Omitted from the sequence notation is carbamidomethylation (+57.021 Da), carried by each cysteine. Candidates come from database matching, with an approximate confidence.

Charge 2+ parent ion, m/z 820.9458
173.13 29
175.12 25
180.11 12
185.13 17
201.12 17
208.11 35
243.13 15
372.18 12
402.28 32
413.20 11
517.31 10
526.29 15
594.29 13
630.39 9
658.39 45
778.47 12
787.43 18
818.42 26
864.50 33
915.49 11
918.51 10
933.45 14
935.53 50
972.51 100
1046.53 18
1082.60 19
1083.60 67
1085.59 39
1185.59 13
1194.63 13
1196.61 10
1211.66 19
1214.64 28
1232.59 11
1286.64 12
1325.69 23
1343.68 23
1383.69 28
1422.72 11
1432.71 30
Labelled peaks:
* 175.12 = y1
* 185.13 = b2
* 372.18 = internal LEE
* 413.20 = internal EPVS
* 658.39 = y6
* 787.43 = y7
* 915.49 = y8
* 972.51 = y9
* 1085.59 = y10
* 1214.64 = y11
* 1343.68 = y12
Peptide call: ALLEEIGQEPVSLSR (confidence 0.99)
PTMs: none
Formula: C71H121N19O25
Calculated monoisotopic mass: 1639.8781 Da
Precursor mass error: -0.6 ppm
Matched intensity: 35%
Backbone bonds with an ion: 9 of 14
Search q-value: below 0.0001
Observed mass: 1639.877 Da
Further peaks fit a co-eluting peptide: SLNNQFASFIDKVR (2+, m/z 819.93): b2 201.12, y3 402.28, y4 517.31, y5 630.39, y7 864.50, y8 935.53, y9 1082.60

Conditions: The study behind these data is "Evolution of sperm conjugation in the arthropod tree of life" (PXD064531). The sample: organism: Cuerna striata; material: spermatostyles (pooled from several males); extract: SDS-PAGE gel slice, in-gel tryptic digest; fraction: gel slice 4. Proteolysis was carried out with trypsin. Instrument of acquisition: Orbitrap Fusion Lumos.